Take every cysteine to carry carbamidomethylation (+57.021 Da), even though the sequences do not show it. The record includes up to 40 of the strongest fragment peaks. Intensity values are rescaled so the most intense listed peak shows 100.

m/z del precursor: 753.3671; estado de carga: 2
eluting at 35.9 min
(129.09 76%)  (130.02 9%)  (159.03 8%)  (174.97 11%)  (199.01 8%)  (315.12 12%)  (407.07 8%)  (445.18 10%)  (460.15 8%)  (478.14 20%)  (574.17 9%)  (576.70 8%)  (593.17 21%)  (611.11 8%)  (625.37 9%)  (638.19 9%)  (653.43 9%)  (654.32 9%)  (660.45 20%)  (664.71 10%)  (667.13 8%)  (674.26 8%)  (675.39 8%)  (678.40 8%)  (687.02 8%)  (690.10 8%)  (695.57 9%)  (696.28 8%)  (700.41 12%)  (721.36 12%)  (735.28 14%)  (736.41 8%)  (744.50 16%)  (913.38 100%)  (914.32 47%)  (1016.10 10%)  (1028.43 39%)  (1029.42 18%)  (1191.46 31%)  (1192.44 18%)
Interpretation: DAKYDPELEAQAR (confidence 99%)
Modified residues: none | Theoretical neutral mass: 1504.7158 Da | Share of listed intensity explained: 60% | Measured neutral mass: 1504.720 Da | Order not fixed by the main ion series: E7-L8, A10-A12
Fragment annotation:
- y8, 913.38
- y8 isotope, 914.32
- y9, 1028.43
- y10, 1191.46
- b5, 593.17
- y11 2+, 660.45
- b4, 478.14
- y9 isotope, 1029.42
- y10 isotope, 1192.44
- precursor-H2O 2+, 744.50
- b3, 315.12
- y1, 174.97
- y4, 445.18
- y5, 574.17
- b4-H2O, 460.15
- b6, 690.10
- a2, 159.03
- y12 2+, 696.28

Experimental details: The sample originates from Exaiptasia diaphana. Digestion enzyme: trypsin. Precursors were fragmented using HCD; instrument: Orbitrap Fusion Lumos. Fragment masses are of low resolution, good to about 0.5 m/z.